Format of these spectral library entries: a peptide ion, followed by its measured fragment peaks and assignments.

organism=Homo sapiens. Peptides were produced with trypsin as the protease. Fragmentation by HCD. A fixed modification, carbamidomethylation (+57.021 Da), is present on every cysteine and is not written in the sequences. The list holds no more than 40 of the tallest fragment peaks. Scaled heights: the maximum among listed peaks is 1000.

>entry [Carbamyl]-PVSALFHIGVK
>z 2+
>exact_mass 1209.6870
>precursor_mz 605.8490
120.081,232 immonium F
129.102,87 y1-H2O+
130.086,64 y1-NH3+
141.065,1000 b1+
147.112,120 y1+
169.133,128
197.128,66
212.105,56
212.139,330 a2+
240.133,448 b2+
251.149,47 int HI
267.148,121
285.133,52 int FH
303.201,149 y3+
309.155,354 b3-H2O+
327.165,96 b3+
380.191,260 b4-H2O+
398.211,163
416.285,187 y4+
459.274,85
469.253,46 int ALFH
511.291,78 b5+
528.294,61
553.344,222 y5+
554.340,52
556.286,158
582.339,46
584.346,56
658.354,58 b6+
667.386,53
669.369,145
700.411,299 y6+
726.391,64
813.495,298 y7+
825.457,117
884.531,263 y8+
917.542,114
971.563,765 y9+
1070.633,134 y10+
1080.613,48
Probability correct: 99%

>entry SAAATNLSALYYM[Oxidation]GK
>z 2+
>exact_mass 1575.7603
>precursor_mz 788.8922
116.679,61
152.551,61
159.077,210 b2+
181.111,62
188.775,68
228.492,68
230.115,649 b3+
301.151,154 b4+
306.661,86
351.170,357 y3+
446.911,94
479.203,97
494.030,102
514.236,352 y4+
523.260,96
629.323,125 b7+
677.300,443 y5+
797.415,154
884.451,367 y8-CH4SO+
948.462,1000 y8+
949.454,359
1175.584,132 y10+
1207.062,140
1276.640,342 y11+
Probability correct: 99%

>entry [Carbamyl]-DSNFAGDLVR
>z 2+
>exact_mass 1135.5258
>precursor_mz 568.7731
115.087,540
120.081,357 immonium F
129.102,102
131.045,217 a1+
136.076,532
137.117,85
143.082,269
155.127,96
159.040,380 b1+
163.087,155
175.119,218 y1+
185.128,188
187.144,86
191.082,138
202.082,201 int SN
212.149,114
215.139,82
235.144,116
278.113,96
299.099,88
326.191,247
342.105,272 b3-H2O+
360.115,234 b3+
387.271,178 y3+
444.151,87
502.299,89 y4+
507.184,162 b4+
550.308,367
559.320,797 y5+
619.356,173
630.357,1000 y6+
647.311,164
718.425,81
777.425,392 y7+
832.465,242
875.427,86
891.466,80 y8+
961.474,85 y9-NH3+
978.501,166 y9+
995.529,316
Probability correct: 99%